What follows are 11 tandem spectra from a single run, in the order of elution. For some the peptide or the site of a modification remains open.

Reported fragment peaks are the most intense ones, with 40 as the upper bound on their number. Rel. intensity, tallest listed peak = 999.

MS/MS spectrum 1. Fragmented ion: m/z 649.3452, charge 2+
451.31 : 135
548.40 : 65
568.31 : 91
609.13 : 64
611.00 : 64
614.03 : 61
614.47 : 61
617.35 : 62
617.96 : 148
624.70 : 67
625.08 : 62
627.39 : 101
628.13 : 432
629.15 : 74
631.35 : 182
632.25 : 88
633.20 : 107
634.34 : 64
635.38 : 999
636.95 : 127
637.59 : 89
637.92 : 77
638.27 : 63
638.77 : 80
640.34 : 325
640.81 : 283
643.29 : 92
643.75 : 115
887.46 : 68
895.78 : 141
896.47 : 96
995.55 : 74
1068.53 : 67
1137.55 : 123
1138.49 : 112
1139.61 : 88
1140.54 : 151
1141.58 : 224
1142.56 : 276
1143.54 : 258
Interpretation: (+304.21)-C(+57.02)SSVTGVQR
ID confidence: 60%
Runners-up: none
Explained peaks:
  640.34 parent-H2O++
  896.47 b6+
  995.55 b7+

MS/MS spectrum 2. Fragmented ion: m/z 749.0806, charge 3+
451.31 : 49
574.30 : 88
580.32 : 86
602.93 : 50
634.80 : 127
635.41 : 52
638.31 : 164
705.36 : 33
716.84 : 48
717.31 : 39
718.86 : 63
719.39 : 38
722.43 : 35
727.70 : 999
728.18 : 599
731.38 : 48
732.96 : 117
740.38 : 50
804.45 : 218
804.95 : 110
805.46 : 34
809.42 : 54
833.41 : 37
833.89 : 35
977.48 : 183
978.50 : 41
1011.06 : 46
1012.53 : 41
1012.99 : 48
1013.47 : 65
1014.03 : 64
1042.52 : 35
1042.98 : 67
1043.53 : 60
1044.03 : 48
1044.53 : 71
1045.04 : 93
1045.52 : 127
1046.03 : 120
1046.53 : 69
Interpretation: (+304.21)-AM(+15.99)DTPK(+304.21)PAGGDEK(+304.21)
ID confidence: 99%
Runners-up: none
Explained intensity: 24%
Explained peaks:
  804.45 y10++
  977.48 y7+
  638.31 b3+
  634.80 b6++
  580.32 y2+
  718.86 b8++
  809.42 y5+
  451.31 y1+
  978.50 y7+ isotope
  833.41 b11++
  705.36 y8++

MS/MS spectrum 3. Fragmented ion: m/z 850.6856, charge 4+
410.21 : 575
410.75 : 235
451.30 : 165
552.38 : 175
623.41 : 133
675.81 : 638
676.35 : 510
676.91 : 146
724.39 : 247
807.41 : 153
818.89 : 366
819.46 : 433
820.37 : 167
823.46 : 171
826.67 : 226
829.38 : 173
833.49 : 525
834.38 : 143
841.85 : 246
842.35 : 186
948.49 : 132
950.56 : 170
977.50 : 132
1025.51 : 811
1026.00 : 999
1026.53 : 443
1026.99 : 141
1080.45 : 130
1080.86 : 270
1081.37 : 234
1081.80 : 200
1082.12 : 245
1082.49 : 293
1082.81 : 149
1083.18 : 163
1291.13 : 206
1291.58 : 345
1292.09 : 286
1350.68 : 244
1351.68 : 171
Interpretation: (+304.21)-RGEGDAPFSEPGTTSTQRPSSPETATK(+304.21)
ID confidence: 90%
Runners-up: none
Explained intensity: 40%
Explained peaks:
  1026.00 y17++
  675.81 b10++
  410.21 b5++
  819.46 b5+
  1291.58 y22++
  724.39 y4+
  1350.68 b10+
  552.38 y2+
  1351.68 b10+ isotope
  950.56 y6+
  820.37 b5+ isotope
  451.30 y1+
  623.41 y3+
  977.50 y16++

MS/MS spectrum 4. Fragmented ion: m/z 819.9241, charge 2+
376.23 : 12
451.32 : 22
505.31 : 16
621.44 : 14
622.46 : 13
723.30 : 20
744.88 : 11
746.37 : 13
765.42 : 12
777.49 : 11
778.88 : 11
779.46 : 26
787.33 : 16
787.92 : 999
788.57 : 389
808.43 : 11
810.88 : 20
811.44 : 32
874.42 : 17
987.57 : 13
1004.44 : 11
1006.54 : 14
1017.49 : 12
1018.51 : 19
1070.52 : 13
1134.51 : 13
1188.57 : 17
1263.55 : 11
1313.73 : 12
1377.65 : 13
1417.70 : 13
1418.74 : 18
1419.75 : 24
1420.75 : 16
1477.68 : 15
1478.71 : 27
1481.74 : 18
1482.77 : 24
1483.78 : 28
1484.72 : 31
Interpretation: (+304.21)-AEM(+15.99)LGAINQESR
ID confidence: 90%
Runners-up: none
Explained intensity: 0%
Explained peaks: none made

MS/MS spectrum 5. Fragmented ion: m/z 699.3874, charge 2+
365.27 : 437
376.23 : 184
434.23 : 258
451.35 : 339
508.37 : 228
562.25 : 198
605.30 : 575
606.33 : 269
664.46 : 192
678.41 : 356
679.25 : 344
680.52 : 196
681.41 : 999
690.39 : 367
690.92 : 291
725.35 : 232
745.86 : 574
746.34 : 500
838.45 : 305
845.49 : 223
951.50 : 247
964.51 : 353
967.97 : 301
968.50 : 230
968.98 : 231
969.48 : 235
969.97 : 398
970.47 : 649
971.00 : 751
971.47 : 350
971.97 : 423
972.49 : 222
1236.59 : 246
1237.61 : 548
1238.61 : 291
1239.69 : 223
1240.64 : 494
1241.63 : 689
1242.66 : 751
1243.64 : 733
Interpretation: (+304.21)-EQYLIQGSR
ID confidence: 90%
Runners-up: none
Explained intensity: 13%
Explained peaks:
  690.39 parent-H2O++
  964.51 y8+
  838.45 b4+
  434.23 b1+
  951.50 b5+
  725.35 b3+
  562.25 b2+

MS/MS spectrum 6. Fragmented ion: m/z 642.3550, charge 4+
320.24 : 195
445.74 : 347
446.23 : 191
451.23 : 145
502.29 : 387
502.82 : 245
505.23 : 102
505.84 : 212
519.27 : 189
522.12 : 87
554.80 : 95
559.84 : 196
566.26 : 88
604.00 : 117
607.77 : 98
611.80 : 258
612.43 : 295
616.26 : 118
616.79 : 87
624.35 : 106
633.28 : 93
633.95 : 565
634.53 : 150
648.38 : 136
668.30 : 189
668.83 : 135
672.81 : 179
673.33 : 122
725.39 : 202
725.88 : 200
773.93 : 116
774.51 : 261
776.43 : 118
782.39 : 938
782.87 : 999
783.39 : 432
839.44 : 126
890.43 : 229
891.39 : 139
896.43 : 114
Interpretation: (+304.21)-TIEQNINNLNVSEADRK(+304.21)
ID confidence: 99%
Runners-up: none
Explained intensity: 39%
Explained peaks:
  782.87 y11++
  445.74 b5++ or y9+++
  611.80 y8++
  890.43 b5+
  725.39 y10++
  668.30 y9++
  519.27 b2+
  672.81 b9++
  451.23 y1+
  891.39 b5+ isotope
  648.38 b3+
  776.43 b4+
  616.26 b8++
  896.43 y13++
  554.80 y7++
  522.12 y11+++

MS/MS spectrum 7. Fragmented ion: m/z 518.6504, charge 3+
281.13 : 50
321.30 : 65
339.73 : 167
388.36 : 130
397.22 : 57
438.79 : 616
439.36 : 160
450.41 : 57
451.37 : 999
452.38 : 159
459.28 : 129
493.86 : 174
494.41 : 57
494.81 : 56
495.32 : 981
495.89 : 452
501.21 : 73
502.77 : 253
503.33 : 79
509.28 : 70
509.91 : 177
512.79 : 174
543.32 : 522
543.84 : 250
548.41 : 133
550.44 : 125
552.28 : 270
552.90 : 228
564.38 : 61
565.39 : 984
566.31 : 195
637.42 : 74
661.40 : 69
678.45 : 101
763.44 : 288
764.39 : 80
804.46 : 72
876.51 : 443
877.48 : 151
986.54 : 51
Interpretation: (+304.21)-ESIEIINK(+304.21)
ID confidence: 99%
Runners-up: none
Explained intensity: 67%
Explained peaks:
  451.37 y1+
  565.39 y2+
  495.32 b6++
  438.79 b5++
  543.32 b7-H2O++
  876.51 b5+
  763.44 b4+
  566.31 y2+ isotope
  512.79 parent-H2O+++
  339.73 y3++
  452.38 y1+ isotope
  877.48 b5+ isotope
  548.41 y2-NH3+
  678.45 y3+
  764.39 b4+ isotope
  503.33 b2-H2O+
  661.40 y3-NH3+

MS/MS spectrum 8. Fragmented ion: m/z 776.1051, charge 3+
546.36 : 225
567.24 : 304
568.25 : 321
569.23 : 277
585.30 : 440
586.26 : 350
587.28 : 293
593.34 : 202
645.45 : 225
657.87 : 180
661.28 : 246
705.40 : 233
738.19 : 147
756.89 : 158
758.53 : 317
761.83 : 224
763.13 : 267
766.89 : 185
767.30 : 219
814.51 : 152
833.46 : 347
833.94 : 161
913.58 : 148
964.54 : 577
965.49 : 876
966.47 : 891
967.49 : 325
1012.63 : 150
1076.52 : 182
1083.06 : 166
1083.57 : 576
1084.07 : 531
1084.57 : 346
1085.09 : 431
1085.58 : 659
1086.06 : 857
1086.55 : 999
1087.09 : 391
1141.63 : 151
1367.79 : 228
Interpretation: (+304.21)-VQEAARPEEVVSQTPLLR
ID confidence: 90%
Runners-up: none
Explained intensity: 15%
Explained peaks:
  833.46 y15++
  661.28 b3+
  1367.79 y12+
  593.34 b8++ or y16-H2O+++
  1076.52 b17++
  657.87 b9++
  756.89 b11++
  814.51 y7+
  1141.63 y10+
  1012.63 y9+
  913.58 y8+

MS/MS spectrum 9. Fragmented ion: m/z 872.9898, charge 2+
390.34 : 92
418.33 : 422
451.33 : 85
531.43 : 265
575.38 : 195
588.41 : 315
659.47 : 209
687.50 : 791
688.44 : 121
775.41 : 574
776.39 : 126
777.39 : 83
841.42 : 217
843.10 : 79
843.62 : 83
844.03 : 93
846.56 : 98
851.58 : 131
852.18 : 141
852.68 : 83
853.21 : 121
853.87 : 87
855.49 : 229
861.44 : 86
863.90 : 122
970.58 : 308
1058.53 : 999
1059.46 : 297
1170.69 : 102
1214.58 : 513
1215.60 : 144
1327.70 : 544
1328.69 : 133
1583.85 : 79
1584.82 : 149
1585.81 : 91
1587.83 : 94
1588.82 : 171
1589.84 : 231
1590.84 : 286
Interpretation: (+304.21)-LIGVPADAEALSER
ID confidence: 99%
Runners-up: none
Explained intensity: 72%
Explained peaks:
  1058.53 y10+
  687.50 b4+
  775.41 y7+
  1327.70 y13+
  1214.58 y12+
  418.33 b1+
  588.41 b3+
  970.58 b7+
  1059.46 y10+ isotope
  531.43 b2+
  855.49 b6+
  659.47 a4+
  575.38 y5+
  1215.60 y12+ isotope
  1328.69 y13+ isotope
  776.39 y7+ isotope
  863.90 parent-H2O++
  688.44 b4+ isotope
  1170.69 b9+
  390.34 a1+

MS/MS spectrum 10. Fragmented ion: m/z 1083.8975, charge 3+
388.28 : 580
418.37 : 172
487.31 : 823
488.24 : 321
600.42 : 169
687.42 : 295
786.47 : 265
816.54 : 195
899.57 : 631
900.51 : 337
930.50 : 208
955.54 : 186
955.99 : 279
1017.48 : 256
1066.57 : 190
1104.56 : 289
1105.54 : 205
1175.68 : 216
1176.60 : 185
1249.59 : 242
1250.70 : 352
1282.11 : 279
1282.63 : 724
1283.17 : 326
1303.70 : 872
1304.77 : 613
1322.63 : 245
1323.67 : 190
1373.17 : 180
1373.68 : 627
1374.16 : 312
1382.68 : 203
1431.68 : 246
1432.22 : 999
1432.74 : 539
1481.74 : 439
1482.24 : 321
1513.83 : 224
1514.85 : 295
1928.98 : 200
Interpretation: (+304.21)-IDGPVISESTPIAETIM(+15.99)ASSNESLVVNR
ID confidence: 99%
Runners-up: none
Explained intensity: 69%
Explained peaks:
  1432.22 b25++
  1303.70 b10+
  487.31 y4+
  899.57 b6+
  1304.77 b10+ isotope
  388.28 y3+
  1481.74 b26++
  900.51 b6+ isotope
  488.24 y4+ isotope
  687.42 y6+ or b4+
  1104.56 y10+
  1282.11 y24++ or b22++
  786.47 b5+
  1017.48 y9+
  1322.63 y12+
  1513.83 b12+
  1175.68 y11+
  930.50 y8+
  1105.54 y10+ isotope
  1382.68 b24++ or b11-H2O+
  1928.98 y18-H2O+
  816.54 y7+
  1323.67 y12+ isotope
  955.54 b16-H2O++
  1176.60 y11+ isotope
  1373.17 b24-H2O++
  418.37 b1+
  600.42 y5+

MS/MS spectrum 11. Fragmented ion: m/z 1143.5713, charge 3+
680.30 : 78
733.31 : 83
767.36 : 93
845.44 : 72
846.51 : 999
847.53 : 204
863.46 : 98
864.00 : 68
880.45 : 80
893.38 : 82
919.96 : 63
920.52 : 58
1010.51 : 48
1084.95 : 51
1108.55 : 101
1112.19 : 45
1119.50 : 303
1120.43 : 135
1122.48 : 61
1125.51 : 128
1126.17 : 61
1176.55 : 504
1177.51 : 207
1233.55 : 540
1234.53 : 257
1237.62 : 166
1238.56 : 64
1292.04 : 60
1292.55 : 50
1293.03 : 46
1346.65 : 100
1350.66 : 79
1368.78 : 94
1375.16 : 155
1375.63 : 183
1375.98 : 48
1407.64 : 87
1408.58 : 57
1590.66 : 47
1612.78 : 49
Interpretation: (+304.21)-LAEDLPPNTLDELIDELGGPENVAEM(+15.99)TGR
ID confidence: 90%
Runners-up: none
Explained intensity: 75%
Explained peaks:
  846.51 b5+
  1233.55 y12+
  1176.55 y11+
  1119.50 y10+
  1234.53 y12+ isotope
  1177.51 y11+ isotope
  847.53 b5+ isotope
  1375.63 b23++
  1237.62 b9-H2O+
  1120.43 y10+ isotope
  1346.65 y13+
  863.46 b13++
  1368.78 b10+
  733.31 b4+
  893.38 y8+
  680.30 y6+
  919.96 b14++
  1292.04 y24++
  1612.78 b12+
  1590.66 y15+

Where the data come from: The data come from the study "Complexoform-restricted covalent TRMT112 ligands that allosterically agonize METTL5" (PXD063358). The biological source of the sample is Homo sapiens. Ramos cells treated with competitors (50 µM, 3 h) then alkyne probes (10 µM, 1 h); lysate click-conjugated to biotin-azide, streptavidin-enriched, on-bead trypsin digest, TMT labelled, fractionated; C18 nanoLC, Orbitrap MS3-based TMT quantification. Sample conditions: strain: Ramos; material: cells; extract: streptavidin enrichment of probe-labelled proteins (protein-directed ABPP); method: TMT multiplex, MS3, Orbitrap; multiplexed conditions: DMSO or competitors FWG-1A, FWG-1B, FWG-2A, FWG-2B (50 µM, 3 h) followed by alkyne probes FWG-3A, FWG-3B, FWG-4A, FWG-4B (10 µM, 1 h); fraction: 06. enzyme=trypsin. The spectra were recorded with CID fragmentation. Expect fragment mass errors of up to 0.5 m/z.